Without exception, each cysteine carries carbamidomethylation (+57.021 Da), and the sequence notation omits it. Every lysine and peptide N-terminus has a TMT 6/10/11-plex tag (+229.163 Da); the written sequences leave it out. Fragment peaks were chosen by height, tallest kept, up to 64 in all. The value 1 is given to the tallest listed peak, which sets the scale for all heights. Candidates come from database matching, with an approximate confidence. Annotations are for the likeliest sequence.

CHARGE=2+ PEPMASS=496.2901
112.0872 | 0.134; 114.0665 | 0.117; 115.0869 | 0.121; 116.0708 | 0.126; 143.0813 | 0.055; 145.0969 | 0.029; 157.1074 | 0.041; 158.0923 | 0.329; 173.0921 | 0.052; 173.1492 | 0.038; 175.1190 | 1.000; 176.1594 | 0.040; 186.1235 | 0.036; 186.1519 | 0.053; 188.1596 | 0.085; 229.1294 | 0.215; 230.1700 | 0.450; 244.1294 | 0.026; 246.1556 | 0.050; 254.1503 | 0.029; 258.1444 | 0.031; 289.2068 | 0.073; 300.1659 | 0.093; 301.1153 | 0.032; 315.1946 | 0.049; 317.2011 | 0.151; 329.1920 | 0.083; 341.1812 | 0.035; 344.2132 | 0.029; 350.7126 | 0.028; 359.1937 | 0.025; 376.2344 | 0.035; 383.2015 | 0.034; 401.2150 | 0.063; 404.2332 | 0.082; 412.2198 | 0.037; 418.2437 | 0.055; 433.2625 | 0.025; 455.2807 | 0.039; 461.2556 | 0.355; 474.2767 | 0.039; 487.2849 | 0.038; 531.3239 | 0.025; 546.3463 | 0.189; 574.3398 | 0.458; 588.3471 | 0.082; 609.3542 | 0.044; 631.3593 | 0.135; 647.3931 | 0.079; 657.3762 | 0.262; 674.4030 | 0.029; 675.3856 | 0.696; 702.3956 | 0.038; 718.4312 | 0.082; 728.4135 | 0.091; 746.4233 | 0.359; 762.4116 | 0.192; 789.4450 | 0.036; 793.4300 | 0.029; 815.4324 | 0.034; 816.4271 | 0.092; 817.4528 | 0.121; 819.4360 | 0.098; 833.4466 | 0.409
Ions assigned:
  175.1190 y1
  246.1556 y2
  418.2437 y4
  531.3239 y5
  588.3471 y6
  317.2011 b1
  404.2332 b2
  461.2556 b3
  574.3398 b4
  675.3856 b5
  746.4233 b6
  817.4528 b7
  157.1074 y1-H2O
  158.0923 y1-NH3
  229.1294 y2-NH3
  300.1659 y3-NH3
  401.2150 y4-NH3
  657.3762 b5-H2O
  728.4135 b6-H2O
  289.2068 a1
  376.2344 a2
  433.2625 a3
  546.3463 a4
  647.3931 a5
  718.4312 a6
  487.2849 p-H2O 2+
  115.0869 AA-CO internal
  143.0813 AA internal
  145.0969 TA-CO internal
  173.0921 TA internal
  244.1294 TAA internal
  258.1444 SGL internal
  359.1937 SGLT internal
  112.0872 R-NH3 immonium
  230.1700 whole tag
Assignment: SSGLTAAR, probability 99%
PTMs: only the fixed ones; Molecular formula: C38[13C]4H75N12[15N]O14; Calculated mass: 990.5661 Da; Mass error: -0.5 ppm; Cleavages seen: 7 of 7; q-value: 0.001; Protein match: Casein kinase II subunit alpha' (CSNK2A2, P19784); Residues: 343-350; Measured neutral mass: 990.566 Da; Residues whose order the peaks leave open: none

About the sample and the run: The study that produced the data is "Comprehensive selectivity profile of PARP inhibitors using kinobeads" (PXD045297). Origin (species): Homo sapiens. The sample was digested using trypsin.